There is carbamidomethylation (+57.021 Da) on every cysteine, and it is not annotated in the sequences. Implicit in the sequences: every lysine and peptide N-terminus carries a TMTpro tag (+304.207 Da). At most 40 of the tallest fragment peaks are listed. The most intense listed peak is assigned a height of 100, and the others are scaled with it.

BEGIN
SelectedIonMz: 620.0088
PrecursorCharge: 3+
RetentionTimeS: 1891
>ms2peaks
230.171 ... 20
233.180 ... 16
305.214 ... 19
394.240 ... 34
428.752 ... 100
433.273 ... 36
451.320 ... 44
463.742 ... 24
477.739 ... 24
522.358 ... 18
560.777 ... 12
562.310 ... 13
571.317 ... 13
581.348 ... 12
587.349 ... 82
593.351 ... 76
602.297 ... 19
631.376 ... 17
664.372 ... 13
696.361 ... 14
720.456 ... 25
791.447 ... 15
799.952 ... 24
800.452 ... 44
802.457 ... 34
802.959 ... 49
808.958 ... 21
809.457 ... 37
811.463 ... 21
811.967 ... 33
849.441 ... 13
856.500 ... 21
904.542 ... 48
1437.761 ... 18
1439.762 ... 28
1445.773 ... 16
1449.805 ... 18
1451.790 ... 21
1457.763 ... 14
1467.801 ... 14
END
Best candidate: GAPTRS(+79.97)PSTPAK - 99%
PTMs: phosphorylation on S6
Precursor mass error: +2.1 ppm
Cleavages seen: 7 of 11
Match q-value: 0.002
Measured neutral mass: 1857.005 Da
Peaks accounted for: 305.214 (intact tag); 394.240 (b5++); 428.752 (b6-H3PO4++); 433.273 (b2+); 451.320 (y1+); 477.739 (b6++); 522.358 (y2+); 560.777 (b8-H2O++); 571.317 (b9-H3PO4++); 587.349 (prec-H3PO4+++); 631.376 (b4+); 720.456 (y4+); 856.500 (b6-H3PO4+); 904.542 (y6+)

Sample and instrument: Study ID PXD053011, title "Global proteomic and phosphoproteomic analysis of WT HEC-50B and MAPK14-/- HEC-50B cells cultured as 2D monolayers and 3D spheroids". The origin of the sample is Homo sapiens. The sample: strain: HEC-50B; material: cells; time: 12 days culture; extract: phosphopeptides (Fe-NTA enrichment); mixed conditions: wild type and MAPK14 knockout, 2D monolayer and 3D spheroid; fraction: 1. Proteins were cut into peptides with trypsin. How were the spectra acquired? On Orbitrap Exploris 480, using HCD.